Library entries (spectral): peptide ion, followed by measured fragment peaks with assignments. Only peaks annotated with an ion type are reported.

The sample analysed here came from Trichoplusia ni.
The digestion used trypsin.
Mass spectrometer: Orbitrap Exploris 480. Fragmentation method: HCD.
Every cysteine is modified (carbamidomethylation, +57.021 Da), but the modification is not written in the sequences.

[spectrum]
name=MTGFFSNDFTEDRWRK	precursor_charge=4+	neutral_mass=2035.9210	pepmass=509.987
"m/z","интенсивность","отнесение"
"120.081","100","immonium F"
"129.102","4","y1-H2O"
"205.100","9","a2"
"233.095","9","b2"
"235.108","5","int FS"
"272.106","8","b3-H2O"
"290.117","8","b3"
"306.145","6","int TGF"
"323.201","8","y4++"
"380.714","7","y5++"
"409.190","14","a4"
"437.185","7","b4"
"445.234","5","y6++"
"487.247","4","y7-NH3++"
"495.759","26","y7++"
"560.289","5","y8-H2O++"
"569.293","28","y8++"
"618.297","5","y9-NH3++"
"626.807","17","y9++"
"675.317","9","y10-NH3++"
"683.828","13","y10++"
"718.831","11","y11-NH3++"
"727.343","9","y11++"
"791.875","4","y12-H2O++"
"792.368","7","y12-NH3++"
"800.876","5","y12++"
Posterior probability: 0.99

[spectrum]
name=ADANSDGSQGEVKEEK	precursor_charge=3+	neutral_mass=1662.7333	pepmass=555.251
"m/z","интенсивность","отнесение"
"129.102","26","y1-H2O"
"147.113","29","y1"
"159.076","69","a2"
"169.061","15","b2-H2O"
"186.087","22","int AN"
"187.071","100","b2"
"203.067","11","int SD"
"258.109","16","b3"
"276.156","26","y2"
"405.199","12","y3"
"533.293","33","y4"
"545.773","35","y10++"
"603.286","24","y11++"
"632.363","25","y5"
"637.798","20","y12-H2O++"
"646.802","51","y12++"
"695.311","29","y13-NH3++"
"703.826","32","y13++"
"730.833","14","y14-NH3++"
"739.345","18","y14++"
"818.428","60","y7"
"929.450","16","y8-NH3"
"1090.546","36","y10"
Posterior probability: 0.99